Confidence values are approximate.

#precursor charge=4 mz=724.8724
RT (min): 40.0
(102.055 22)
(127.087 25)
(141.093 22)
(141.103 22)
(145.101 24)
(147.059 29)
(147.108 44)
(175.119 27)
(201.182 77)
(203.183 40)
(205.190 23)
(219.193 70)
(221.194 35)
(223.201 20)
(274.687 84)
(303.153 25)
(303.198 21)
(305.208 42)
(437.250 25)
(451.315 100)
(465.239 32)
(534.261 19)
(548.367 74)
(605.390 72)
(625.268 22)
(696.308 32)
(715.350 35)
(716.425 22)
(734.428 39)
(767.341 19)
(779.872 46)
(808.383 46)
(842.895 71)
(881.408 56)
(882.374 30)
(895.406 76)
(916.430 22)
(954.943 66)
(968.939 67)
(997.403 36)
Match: (itraq8)-C(cam)C(cam)AADDK(itraq8)EGC(pam)FLLEGPK(itraq8)
Estimated probability: 90%
Next best: nothing close
Calculated mass: 2895.4697 Da
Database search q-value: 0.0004
Order not fixed by the main ion series: none
Annotation: 451.315 is y1+ +K(itraq8), 548.367 is y2+ +P, 274.687 is y2++, 605.390 is y3+ +G, 303.198 is y3++, 734.428 is y4+ +E, 465.239 is b1+ +(itraq8)-C(cam), 625.268 is b2+ +C(cam), 696.308 is b3+ +A, 767.341 is b4+ +A, 882.374 is b5+ +D, 997.403 is b6+ +D, 715.350 is b7++ +K(itraq8), 779.872 is b8++ +E, 808.383 is b9++ +G, 895.406 is b10++ +C(pam), 968.939 is b11++ +F, 716.425 is y4-H2O+, 437.250 is a1+, 102.055 is immonium E, 305.208 is intact tag

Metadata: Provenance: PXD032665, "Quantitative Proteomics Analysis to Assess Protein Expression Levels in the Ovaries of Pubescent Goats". Sample: Capra hircus. Digestion protease: trypsin. Measurements were performed with Q Exactive HF as the instrument.